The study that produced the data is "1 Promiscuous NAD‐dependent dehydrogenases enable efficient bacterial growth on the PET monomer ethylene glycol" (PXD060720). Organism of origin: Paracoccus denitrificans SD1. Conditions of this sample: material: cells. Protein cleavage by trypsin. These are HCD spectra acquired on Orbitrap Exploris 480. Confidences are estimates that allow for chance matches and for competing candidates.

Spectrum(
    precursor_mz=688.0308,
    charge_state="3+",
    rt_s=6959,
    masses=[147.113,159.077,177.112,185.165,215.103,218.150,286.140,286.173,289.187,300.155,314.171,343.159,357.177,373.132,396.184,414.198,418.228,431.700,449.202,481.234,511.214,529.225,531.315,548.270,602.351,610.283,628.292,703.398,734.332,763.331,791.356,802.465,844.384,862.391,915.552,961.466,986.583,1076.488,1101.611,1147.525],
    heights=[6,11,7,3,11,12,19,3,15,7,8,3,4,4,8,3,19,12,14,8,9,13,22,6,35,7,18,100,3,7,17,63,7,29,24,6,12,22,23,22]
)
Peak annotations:
m/z 147.113: y1
m/z 218.150: y2
m/z 289.187: y3
m/z 418.228: y4
m/z 531.315: y5
m/z 602.351: y6
m/z 703.398: y7
m/z 802.465: y8
m/z 915.552: y9
m/z 986.583: y10
m/z 1101.611: y11
m/z 343.159: b4
m/z 414.198: b5
m/z 529.225: b6
m/z 628.292: b7
m/z 791.356: b8
m/z 862.391: b9
m/z 961.466: b10
m/z 1076.488: b11
m/z 1147.525: b12
m/z 396.184: b5-H2O
m/z 511.214: b6-H2O
m/z 610.283: b7-H2O
m/z 844.384: b9-H2O
m/z 215.103: internal-DV
m/z 286.140: internal-ADV
m/z 300.155: internal-DAL
m/z 314.171: internal-AIE
m/z 357.177: internal-AADV
m/z 373.132: internal-N[Deamidated]AAD
m/z 449.202: internal-ADVY
Proposed peptide: VGN[Deamidated]AADVYAVDALVTAIEAAK, 0.90
Chemical formula: C91H148N22O32
Calculated monoisotopic mass: 2061.0630 Da
Precursor mass error: +3.7 ppm
Explained intensity: 90%
Bond coverage: 17 of 20
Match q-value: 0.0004
Protein's organism: Paracoccus denitrificans
Precursor neutral mass: 2061.071 Da
Order not fixed by the main ion series: V1-A4